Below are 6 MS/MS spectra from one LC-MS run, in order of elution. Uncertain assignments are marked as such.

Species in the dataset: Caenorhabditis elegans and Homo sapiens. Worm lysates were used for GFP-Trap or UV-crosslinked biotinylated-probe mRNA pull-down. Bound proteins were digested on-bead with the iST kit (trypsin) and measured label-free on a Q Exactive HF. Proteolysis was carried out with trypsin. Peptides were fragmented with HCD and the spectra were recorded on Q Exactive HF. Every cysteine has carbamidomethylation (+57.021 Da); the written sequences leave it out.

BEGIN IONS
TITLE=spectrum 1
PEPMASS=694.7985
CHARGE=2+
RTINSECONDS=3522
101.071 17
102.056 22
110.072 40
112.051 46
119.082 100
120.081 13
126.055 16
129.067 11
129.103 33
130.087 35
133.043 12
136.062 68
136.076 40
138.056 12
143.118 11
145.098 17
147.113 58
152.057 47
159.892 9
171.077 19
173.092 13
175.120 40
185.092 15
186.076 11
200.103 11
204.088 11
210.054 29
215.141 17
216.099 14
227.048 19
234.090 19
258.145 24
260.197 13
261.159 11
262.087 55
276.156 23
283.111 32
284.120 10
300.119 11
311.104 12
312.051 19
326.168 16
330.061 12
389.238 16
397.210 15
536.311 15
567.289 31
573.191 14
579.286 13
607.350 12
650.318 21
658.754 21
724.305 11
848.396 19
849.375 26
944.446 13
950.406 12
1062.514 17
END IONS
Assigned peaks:
147.113,y1 +K
276.156,y2 +E
389.238,y3 +L
536.311,y4 +F
607.350,y5 +A
262.087,b2 +TC
129.103,y1-H2O
130.087,y1-NH3
258.145,y2-H2O
1062.514,y9-CH4SO
234.090,a2
102.056,immonium E
120.081,immonium F
133.043,immonium C(cam)
Potential peptides: {"TCENEM[Oxidation]AFLEK at M+1": "99%"}
Modifications: oxidation on M6
Intensity explained: 27%

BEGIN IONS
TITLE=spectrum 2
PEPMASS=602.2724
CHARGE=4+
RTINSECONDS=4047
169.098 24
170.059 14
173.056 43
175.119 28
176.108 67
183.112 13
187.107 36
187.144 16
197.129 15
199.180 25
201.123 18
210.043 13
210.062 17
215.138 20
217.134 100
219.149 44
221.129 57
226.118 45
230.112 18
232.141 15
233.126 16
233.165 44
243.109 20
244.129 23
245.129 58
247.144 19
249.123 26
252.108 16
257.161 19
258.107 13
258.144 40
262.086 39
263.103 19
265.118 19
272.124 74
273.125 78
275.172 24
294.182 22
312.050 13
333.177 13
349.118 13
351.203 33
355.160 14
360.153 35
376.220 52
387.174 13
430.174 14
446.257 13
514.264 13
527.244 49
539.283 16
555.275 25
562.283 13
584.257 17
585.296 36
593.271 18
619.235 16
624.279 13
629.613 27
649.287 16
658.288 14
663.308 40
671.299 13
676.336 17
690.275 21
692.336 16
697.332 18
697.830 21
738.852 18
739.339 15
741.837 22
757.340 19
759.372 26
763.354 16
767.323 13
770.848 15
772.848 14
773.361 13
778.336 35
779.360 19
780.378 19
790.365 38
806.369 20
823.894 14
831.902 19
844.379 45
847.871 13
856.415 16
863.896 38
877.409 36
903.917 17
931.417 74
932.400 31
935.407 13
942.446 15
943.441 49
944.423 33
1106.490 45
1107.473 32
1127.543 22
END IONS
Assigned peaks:
275.172,y2 +QK
376.220,y3 +T
539.283,y4 +Y
692.336,y5 +H[Oxidation]
806.369,y6 +N
943.441,y7 +H
1127.543,y9 +AL
697.332,y11²⁺ +HE
770.848,y12²⁺ +M[Oxidation]
863.896,y14²⁺ +SV
629.613,y15³⁺ +C
663.308,y16³⁺ +T
173.056,b2 +GD
272.124,b3 +V
257.161,y2-H2O
258.144,y2-NH3
555.275,y9-H2O²⁺
738.852,y12-CH4SO²⁺
831.902,y14-CH4SO²⁺
935.407,y15-NH3²⁺
244.129,a3
349.118,internal TCS
697.830,y11²⁺ iso1
Potential peptides: {"GDVFTCSVM[Oxidation]HEALHNH[Oxidation]YTQK": "55%", "GDVFTCSVM[Oxidation]HEALH[Oxidation]NHYTQK": "15%"}
The doubt is over which residue is modified.

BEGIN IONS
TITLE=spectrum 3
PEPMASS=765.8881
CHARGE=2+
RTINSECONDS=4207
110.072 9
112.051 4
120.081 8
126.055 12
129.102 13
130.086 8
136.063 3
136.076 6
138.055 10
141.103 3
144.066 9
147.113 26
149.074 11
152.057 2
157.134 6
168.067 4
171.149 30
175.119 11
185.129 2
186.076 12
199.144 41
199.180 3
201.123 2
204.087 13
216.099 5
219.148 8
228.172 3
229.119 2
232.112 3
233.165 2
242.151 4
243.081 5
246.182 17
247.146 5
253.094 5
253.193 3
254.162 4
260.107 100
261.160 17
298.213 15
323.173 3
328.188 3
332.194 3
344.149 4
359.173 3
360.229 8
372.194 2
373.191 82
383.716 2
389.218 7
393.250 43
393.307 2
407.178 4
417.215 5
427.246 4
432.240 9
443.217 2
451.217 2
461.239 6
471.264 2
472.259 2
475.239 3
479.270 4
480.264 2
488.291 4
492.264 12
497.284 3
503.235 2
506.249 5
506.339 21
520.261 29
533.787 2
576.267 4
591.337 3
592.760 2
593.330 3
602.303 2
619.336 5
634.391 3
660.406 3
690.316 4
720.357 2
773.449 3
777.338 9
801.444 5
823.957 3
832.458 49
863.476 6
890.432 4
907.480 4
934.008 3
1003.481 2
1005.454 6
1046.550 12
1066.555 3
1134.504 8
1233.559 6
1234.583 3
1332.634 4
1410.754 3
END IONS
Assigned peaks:
147.113,y1 +K
332.194,y3 +GQ
461.239,y4 +E
576.267,y5 +N[Deamidated]
690.316,y6 +N
777.338,y7 +S
890.432,y8 +I
1005.454,y9 +D
503.235,y9²⁺
1134.504,y10 +E
1233.559,y11 +V
1332.634,y12 +V
199.144,b2 +VV
298.213,b3 +V
129.102,y1-H2O
130.086,y1-NH3
443.217,y4-H2O
171.149,a2
Potential peptides: {"VVVVEDISNN[Deamidated]EGQK": "95%"}
Modifications: deamidation on N10
Intensity explained: 21%

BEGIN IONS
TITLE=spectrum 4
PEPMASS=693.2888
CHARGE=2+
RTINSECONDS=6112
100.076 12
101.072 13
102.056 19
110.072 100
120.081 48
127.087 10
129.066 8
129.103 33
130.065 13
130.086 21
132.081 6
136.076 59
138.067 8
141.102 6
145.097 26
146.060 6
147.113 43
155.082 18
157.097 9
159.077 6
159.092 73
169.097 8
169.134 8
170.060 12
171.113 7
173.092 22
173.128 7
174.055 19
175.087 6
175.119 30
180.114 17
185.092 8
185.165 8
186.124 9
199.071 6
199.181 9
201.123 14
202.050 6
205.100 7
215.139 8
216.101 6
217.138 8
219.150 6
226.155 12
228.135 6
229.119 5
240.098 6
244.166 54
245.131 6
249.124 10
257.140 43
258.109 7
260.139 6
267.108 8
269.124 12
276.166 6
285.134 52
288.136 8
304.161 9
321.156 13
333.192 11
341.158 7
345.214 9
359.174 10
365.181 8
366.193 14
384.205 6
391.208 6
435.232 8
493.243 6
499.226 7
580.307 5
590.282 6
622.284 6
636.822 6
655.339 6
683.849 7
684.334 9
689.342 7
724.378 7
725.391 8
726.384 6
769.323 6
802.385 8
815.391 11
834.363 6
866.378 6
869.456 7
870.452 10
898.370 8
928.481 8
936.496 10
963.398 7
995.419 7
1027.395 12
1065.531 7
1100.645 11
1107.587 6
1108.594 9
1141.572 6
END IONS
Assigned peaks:
147.113,y1 +K
365.181,y2 +W[Dioxidation]
493.243,y3 +Q
622.284,y4 +E
769.323,y5 +M[Oxidation]
898.370,y6 +E
1027.395,y7 +E
173.092,b2 +AT
359.174,b3 +W
129.103,y1-H2O
130.086,y1-NH3
834.363,y6-CH4SO
155.082,b2-H2O
341.158,b3-H2O
145.097,a2
101.072,immonium Q
102.056,immonium E
159.092,immonium W
Potential peptides: {"ATWEEM[Oxidation]EQW[Dioxidation]K": "85%"}
Modifications: oxidation on M6 and dioxidation on W9
Intensity explained: 25%

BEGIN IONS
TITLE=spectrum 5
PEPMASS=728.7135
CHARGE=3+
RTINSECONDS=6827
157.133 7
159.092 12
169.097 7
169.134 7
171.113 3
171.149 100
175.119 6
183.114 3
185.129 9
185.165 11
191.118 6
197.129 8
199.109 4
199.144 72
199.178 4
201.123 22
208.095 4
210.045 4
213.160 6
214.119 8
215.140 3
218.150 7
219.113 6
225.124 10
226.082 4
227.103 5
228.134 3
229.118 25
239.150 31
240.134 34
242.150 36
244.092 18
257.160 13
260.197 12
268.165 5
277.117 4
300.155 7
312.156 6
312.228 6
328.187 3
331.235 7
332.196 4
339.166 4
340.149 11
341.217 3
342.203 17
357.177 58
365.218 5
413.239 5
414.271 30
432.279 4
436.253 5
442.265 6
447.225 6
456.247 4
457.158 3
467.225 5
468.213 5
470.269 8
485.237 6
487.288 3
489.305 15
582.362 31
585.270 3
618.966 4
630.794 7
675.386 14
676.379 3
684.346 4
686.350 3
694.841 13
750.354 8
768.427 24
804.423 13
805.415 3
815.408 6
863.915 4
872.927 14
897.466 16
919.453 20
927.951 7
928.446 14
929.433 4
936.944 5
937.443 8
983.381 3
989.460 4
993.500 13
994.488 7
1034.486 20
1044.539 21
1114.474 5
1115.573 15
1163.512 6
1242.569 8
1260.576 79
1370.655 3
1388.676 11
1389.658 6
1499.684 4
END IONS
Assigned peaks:
260.197,y2 +LK
331.235,y3 +A
432.279,y4 +T
489.305,y5 +G
675.386,y6 +W
804.423,y7 +E
919.453,y8 +D
1034.486,y9 +N[Deamidated]
1163.512,y10 +E
1260.576,y11 +P
630.794,y11²⁺
1388.676,y12 +K
694.841,y12²⁺
815.408,y14²⁺ +IQ
872.927,y15²⁺ +D
936.944,y16²⁺ +Q
993.500,y17²⁺ +L
199.144,b2 +VV
312.228,b3 +L
414.271,y4-H2O
1242.569,y11-H2O
1370.655,y12-H2O
1499.684,y13-NH3
750.354,y13-NH3²⁺
863.915,y15-H2O²⁺
927.951,y16-H2O²⁺
928.446,y16-NH3²⁺
171.149,a2
157.133,internal AL-CO
185.129,internal AL
185.165,internal VL-CO
199.109,internal PE-CO
201.123,internal DI-CO
213.160,internal VL
227.103,internal PE
229.118,internal DI
242.150,internal LQ
244.092,internal QD
257.160,internal QK
341.217,internal VLQ
357.177,internal LQD
456.247,internal VLQD
457.158,internal PEN[Deamidated]D
485.237,internal QDIQ
159.092,immonium W
937.443,y16²⁺ iso1
Potential peptides: {"VVLQDIQKPEN[Deamidated]DEWGTALK": "99%"}
Modifications: deamidation on N11
Intensity explained: 64%

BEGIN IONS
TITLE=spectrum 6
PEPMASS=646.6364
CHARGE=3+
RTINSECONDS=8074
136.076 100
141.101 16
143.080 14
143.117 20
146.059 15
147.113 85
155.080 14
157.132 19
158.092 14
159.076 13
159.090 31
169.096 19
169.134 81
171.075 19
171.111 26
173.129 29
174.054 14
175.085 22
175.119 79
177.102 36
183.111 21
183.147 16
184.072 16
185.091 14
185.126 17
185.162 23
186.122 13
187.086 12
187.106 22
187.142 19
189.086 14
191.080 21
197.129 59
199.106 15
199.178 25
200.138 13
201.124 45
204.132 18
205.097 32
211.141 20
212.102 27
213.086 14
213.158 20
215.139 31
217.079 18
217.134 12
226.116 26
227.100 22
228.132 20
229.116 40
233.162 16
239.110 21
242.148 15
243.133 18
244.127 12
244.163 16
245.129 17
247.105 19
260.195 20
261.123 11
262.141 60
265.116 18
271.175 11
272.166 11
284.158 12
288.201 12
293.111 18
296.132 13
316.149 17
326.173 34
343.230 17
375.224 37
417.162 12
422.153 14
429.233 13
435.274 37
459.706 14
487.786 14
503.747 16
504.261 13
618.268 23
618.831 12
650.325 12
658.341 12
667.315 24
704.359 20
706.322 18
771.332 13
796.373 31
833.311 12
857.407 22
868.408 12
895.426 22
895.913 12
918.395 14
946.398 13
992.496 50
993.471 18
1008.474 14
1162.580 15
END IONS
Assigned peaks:
147.113,y1 +K
262.141,y2 +D
375.224,y3 +I
504.261,y4 +E
796.373,y6 +EY
895.426,y7 +V
992.496,y8 +P
1162.580,y10 +GL
650.325,y11²⁺ +H
895.913,y15²⁺
205.097,b2 +FG
833.311,b7
417.162,b7²⁺
946.398,b8 +L
244.127,y2-H2O
187.086,b2-H2O
177.102,a2
296.132,internal THG
422.153,internal EYE
136.076,immonium Y
159.090,immonium W
Potential peptides: {"FGW[Dioxidation]DTHGLPVEYEIDK": "85%"}
Modifications: dioxidation on W3
Intensity explained: 28%